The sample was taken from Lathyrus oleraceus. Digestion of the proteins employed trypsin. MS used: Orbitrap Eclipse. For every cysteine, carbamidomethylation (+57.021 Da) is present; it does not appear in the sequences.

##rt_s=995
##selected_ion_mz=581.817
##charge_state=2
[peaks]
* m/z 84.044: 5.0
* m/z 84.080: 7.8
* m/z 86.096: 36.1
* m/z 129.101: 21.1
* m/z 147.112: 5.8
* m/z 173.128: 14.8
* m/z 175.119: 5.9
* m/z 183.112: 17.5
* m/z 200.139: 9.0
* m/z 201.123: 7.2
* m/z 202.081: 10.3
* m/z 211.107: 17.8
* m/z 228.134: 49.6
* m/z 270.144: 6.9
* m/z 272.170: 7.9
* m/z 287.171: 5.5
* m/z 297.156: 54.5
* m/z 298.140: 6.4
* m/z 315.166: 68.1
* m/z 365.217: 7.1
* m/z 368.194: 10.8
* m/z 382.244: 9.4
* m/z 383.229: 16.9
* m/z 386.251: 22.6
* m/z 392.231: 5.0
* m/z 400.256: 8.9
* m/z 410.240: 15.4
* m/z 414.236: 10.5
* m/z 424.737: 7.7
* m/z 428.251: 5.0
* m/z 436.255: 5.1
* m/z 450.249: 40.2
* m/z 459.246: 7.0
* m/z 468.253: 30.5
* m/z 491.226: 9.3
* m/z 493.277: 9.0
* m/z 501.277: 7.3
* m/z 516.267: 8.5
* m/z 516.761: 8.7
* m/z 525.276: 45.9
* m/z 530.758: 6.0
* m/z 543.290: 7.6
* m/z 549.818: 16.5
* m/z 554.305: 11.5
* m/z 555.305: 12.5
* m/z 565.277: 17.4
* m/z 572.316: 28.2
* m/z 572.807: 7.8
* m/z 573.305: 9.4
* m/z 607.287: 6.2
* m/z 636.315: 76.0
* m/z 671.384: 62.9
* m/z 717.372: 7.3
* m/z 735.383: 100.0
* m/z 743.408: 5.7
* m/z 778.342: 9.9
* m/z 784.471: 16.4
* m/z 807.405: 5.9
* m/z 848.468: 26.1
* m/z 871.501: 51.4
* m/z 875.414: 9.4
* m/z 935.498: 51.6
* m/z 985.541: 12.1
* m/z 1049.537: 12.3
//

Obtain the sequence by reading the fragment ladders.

Precursor at m/z 581.817 and 2+, hence neutral mass 1161.619 Da.

Start at 19.018 (water plus a proton) and follow the y series from the C-terminus:
y1 147.112: +128.094 = K
y3 450.249: +303.137 = possibly M(+15.99) + R
y4 565.277: +115.028 = D
y5 636.315: +71.038 = A
y6 735.383: +99.068 = V
y7 848.468: +113.085 = L/I
y8 935.498: +87.030 = S
y9 1049.537: +114.039 = N
Intact peptide (MH+) less the final y ion: 113.09 = L/I

With a proton (1.007) as the starting point, the b ladder from the N-terminus reads:
b2 228.134: +227.127 = possibly A + R, or L/I + N, or Q + V
b3 315.166: +87.032 = S
b4 428.251: +113.085 = L/I

Combined: LNSLVAD(303.137 Da)K. These steps give only the mass of each gap. Each L may be isoleucine.

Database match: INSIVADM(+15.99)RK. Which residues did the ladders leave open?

303.137: M(+15.99)R, 303.137 by calculation
Calculated mass 1161.618 Da; observed 1161.619 Da.

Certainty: 99%
Ions assigned: immonium K-NH3 at 84.080, immonium L/I at 86.096, y1-H2O at 129.101, y1 at 147.112, internal-SI-CO at 173.128, internal-SI-H2O at 183.112, a2 at 200.139, internal-SI at 201.123, internal-NS at 202.081, b2-NH3 at 211.107, b2 at 228.134, a3 at 287.171, b3-H2O at 297.156, b3-NH3 at 298.140, b3 at 315.166, y6^2+ at 368.194, y3-CH4SO at 386.251, a4 at 400.256, b4-H2O at 410.240, internal-NSIV at 414.236, y7^2+ at 424.737, b4 at 428.251, y8-CH4SO^2+ at 436.255, y3 at 450.249, y8-H2O^2+ at 459.246, y8^2+ at 468.253, y9-CH4SO^2+ at 493.277, y4-CH4SO at 501.277, y9-H2O^2+ at 516.267, y9-NH3^2+ at 516.761, y9^2+ at 525.276, prec-CH4SO^2+ at 549.818, y4 at 565.277, y5-CH4SO at 572.316, prec-H2O^2+ at 572.807, prec-NH3^2+ at 573.305, y5 at 636.315, y6-CH4SO at 671.384, y6-H2O at 717.372, y6 at 735.383, y7-CH4SO at 784.471, y7 at 848.468, y8-CH4SO at 871.501, y8 at 935.498, y9-CH4SO at 985.541, y9 at 1049.537